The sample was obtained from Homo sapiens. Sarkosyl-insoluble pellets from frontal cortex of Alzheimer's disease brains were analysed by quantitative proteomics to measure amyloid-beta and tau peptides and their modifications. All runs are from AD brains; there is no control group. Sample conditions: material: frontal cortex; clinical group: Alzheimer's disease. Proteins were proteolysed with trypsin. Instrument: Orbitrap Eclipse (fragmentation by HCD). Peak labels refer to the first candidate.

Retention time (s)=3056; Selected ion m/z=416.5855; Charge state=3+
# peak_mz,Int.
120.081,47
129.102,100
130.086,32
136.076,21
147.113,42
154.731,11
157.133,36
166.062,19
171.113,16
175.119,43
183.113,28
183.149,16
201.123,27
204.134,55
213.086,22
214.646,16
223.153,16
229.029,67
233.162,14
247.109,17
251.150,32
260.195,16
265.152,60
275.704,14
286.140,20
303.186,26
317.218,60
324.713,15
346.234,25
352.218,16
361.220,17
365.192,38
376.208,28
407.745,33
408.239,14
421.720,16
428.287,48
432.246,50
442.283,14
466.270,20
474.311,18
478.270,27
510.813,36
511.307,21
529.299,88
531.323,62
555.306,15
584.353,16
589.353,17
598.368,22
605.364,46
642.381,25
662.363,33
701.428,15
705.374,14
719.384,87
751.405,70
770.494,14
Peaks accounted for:
m/z 129.102: y1-H2O
m/z 130.086: y1-NH3
m/z 147.113: y1
m/z 204.134: y2
m/z 265.152: y5^2
m/z 286.140: int. N[+0.9840]LG
m/z 317.218: y3
m/z 365.192: b4
m/z 432.246: y4
m/z 442.283: y8^2
m/z 466.270: b9^2
m/z 478.270: b5
m/z 510.813: y9^2
m/z 529.299: y5
m/z 642.381: y6
Potential peptides:
1. AGVHIKLPN[+0.9840]LGK (0.99)
Mods: deamidation on N9
Precursor mass error: -4.1 ppm
Bond coverage: 9 of 11
Protein match: Creatine kinase B-type (CKB, P12277)
Observed mass: 1246.735 Da
Residues whose order the peaks leave open: A1-V3